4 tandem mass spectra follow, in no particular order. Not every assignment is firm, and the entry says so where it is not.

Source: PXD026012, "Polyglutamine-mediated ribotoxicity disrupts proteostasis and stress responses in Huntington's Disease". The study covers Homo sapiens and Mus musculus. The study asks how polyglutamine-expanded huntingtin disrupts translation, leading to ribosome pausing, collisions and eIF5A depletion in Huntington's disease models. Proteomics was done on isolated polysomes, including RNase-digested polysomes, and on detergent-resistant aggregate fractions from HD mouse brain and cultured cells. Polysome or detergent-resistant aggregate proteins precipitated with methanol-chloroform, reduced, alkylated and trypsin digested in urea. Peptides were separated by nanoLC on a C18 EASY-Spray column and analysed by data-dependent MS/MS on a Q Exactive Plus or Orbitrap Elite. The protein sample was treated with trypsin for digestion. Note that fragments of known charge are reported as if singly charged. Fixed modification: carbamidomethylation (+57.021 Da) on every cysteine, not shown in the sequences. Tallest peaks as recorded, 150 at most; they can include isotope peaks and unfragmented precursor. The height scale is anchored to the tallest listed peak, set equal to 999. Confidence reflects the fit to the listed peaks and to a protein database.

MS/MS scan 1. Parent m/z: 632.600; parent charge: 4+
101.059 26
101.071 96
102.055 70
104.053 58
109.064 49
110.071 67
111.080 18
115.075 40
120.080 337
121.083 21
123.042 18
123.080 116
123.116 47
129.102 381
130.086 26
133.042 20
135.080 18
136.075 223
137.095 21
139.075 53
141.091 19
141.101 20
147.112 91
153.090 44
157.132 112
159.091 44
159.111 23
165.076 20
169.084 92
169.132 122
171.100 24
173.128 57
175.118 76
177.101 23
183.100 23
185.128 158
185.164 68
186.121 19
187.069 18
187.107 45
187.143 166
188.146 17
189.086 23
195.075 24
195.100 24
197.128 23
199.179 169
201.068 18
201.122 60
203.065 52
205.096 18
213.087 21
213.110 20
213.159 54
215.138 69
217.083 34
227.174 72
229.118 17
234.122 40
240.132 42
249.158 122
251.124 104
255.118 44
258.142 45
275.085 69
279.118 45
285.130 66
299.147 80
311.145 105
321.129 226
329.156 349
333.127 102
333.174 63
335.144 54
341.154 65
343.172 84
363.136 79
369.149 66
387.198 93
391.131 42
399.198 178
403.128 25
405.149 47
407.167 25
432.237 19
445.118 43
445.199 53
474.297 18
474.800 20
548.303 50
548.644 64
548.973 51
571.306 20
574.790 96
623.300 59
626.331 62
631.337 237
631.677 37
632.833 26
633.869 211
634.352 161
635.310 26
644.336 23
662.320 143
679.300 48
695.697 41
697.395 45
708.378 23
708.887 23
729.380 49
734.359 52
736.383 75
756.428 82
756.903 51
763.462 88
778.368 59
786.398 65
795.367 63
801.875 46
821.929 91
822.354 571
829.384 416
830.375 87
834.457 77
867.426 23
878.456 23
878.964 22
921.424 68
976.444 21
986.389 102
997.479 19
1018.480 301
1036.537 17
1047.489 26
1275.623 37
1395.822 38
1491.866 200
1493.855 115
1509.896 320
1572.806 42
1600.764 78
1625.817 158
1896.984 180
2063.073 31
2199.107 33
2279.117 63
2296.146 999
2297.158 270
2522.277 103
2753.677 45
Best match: VSAVKADLGKIVLTNPVCTEVGEK - 90%
Peak annotations: 147.112 -> y1 +K | 333.174 -> y3 +GE | 432.237 -> y4 +V | 662.320 -> y6 +TE | 822.354 -> y7 +C | 921.424 -> y8 +V | 1018.480 -> y9 +P | 187.107 -> b2 +VS | 258.142 -> b3 +A | 1395.822 -> b14 | 1509.896 -> b15 +N | 129.102 -> y1-H2O | 130.086 -> y1-NH3 | 240.132 -> b3-H2O | 1491.866 -> b15-H2O | 159.111 -> a2 | 102.055 -> imm. E | 133.042 -> imm. C(cam)

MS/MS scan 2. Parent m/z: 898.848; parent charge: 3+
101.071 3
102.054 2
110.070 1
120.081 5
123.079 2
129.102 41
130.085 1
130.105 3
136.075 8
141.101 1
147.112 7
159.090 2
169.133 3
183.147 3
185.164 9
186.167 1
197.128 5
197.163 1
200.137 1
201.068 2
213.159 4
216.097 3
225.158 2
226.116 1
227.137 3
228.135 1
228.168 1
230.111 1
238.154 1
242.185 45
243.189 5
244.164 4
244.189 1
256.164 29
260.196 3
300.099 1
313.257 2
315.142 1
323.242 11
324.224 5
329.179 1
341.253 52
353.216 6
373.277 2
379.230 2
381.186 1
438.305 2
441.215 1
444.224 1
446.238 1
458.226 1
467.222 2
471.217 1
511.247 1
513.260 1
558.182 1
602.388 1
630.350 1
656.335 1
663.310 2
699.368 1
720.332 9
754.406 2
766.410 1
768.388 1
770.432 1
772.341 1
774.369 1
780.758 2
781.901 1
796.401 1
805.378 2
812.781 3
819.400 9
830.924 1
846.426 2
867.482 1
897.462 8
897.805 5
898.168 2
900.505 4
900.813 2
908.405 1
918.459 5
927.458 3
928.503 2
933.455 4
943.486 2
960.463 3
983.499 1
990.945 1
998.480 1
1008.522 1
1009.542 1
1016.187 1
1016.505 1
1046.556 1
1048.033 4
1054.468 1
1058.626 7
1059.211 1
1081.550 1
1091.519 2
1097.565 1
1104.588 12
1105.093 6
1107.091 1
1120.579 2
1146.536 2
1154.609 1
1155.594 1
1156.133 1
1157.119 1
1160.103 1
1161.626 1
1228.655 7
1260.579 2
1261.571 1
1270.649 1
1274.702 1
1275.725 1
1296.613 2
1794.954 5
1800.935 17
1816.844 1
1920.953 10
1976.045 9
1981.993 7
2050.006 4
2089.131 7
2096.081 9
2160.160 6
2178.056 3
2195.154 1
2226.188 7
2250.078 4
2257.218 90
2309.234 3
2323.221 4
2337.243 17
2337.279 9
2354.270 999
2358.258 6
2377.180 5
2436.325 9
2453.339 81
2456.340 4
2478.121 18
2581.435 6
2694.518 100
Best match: LKVPPAINQFTQALDRQTATQLLK - 60%
Peak annotations: 147.112 -> y1 +K | 260.196 -> y2 +L | 373.277 -> y3 +L | 602.388 -> y5 +TQ | 1058.626 -> y9 | 867.482 -> y15++ | 1976.045 -> y17 +NQ | 2089.131 -> y18 +I | 2160.160 -> y19 +A | 2257.218 -> y20 +P | 2354.270 -> y21 +P | 2453.339 -> y22 +V | 2581.435 -> y23 +K | 242.185 -> b2 +LK | 341.253 -> b3 +V | 438.305 -> b4 +P | 1161.626 -> b21++ | 1274.702 -> b23++ +LL | 129.102 -> y1-H2O | 130.085 -> y1-NH3 | 2337.243 -> y21-NH3 | 2436.325 -> y22-NH3 | 225.158 -> b2-NH3 | 323.242 -> b3-H2O | 324.224 -> b3-NH3 | 313.257 -> a3 | 2694.518 -> precursor | 169.133 -> internal VP-CO | 197.128 -> internal VP | 200.137 -> internal IN-CO | 228.135 -> internal IN | 228.168 -> internal KV | 230.111 -> internal TQ | 379.230 -> internal PPAI | 101.071 -> imm. Q | 120.081 -> imm. F | 130.105 -> y1-H2O isotope | 243.189 -> b2 isotope

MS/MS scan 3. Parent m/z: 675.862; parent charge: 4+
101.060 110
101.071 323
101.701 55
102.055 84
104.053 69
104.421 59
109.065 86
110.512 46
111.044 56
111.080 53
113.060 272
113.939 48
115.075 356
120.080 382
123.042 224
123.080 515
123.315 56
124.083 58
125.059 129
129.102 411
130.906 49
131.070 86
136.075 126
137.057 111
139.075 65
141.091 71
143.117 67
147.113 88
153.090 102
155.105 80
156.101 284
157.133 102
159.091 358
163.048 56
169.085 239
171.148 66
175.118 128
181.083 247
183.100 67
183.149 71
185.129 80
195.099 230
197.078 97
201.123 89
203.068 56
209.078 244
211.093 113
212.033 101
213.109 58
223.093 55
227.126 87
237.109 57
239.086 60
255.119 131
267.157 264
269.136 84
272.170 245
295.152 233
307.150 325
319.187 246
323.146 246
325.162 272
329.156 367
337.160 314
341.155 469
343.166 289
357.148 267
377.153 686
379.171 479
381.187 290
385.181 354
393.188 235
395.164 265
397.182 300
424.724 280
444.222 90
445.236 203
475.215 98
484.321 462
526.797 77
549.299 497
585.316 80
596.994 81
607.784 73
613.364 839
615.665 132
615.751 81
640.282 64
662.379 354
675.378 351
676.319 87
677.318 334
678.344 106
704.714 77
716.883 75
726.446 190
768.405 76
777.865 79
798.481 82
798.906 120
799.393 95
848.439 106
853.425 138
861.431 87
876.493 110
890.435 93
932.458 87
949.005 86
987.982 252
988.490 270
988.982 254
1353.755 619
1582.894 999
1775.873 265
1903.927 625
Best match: SKAMTGVEQWPYRAVAQALEVIPR - 90%
Peak annotations: 175.118 -> y1 +R | 272.170 -> y2 +P | 484.321 -> y4 +VI | 613.364 -> y5 +E | 726.446 -> y6 +L | 1582.894 -> y14 | 949.005 -> y16++ +QW | 932.458 -> b9 | 1775.873 -> b16 | 1903.927 -> b17 +Q | 987.982 -> b18++ +A | 101.071 -> imm. Q | 102.055 -> imm. E | 104.053 -> imm. M | 136.075 -> imm. Y | 159.091 -> imm. W | 988.490 -> b18++ isotope

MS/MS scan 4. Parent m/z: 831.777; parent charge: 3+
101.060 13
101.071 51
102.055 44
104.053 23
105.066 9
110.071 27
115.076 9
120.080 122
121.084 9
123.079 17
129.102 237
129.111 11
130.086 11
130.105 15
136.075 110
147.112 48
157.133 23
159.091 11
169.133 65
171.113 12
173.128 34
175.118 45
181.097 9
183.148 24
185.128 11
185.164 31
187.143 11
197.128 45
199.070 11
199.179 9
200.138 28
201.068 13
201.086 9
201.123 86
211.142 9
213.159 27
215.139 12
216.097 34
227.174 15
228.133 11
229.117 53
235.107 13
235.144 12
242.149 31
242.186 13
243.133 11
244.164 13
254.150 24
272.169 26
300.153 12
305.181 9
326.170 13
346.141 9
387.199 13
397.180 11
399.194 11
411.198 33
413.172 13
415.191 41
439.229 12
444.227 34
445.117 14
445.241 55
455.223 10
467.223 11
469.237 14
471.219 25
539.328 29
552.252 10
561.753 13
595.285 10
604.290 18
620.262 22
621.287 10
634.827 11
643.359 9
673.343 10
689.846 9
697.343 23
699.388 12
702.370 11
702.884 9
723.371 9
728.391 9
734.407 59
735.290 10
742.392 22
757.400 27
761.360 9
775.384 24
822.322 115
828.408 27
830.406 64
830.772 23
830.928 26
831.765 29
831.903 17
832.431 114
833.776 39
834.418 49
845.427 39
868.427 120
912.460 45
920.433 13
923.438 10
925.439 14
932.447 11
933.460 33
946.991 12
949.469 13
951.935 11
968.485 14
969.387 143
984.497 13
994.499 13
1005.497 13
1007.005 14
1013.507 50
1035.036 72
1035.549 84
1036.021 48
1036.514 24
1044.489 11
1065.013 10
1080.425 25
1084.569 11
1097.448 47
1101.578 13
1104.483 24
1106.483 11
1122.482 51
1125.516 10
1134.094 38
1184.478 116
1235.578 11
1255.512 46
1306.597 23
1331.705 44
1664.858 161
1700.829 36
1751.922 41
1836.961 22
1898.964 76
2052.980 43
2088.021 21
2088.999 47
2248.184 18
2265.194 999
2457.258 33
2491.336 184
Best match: VEPVGLM[+15.9949]TGSGVVGVKVPQFSFSR - 90%
Peak annotations: 175.118 -> y1 +R | 868.427 -> y7 | 1751.922 -> y17 | 1898.964 -> y18 +M[+15.9949] | 1035.036 -> y20++ +GL | 1084.569 -> y21++ +V | 2265.194 -> y22 +P | 229.117 -> b2 +VE | 326.170 -> b3 +P | 1044.489 -> b11 | 2248.184 -> y22-NH3 | 201.123 -> a2 | 254.150 -> internal PVG | 101.071 -> imm. Q | 102.055 -> imm. E | 104.053 -> imm. M | 120.080 -> imm. F | 121.084 -> imm. F isotope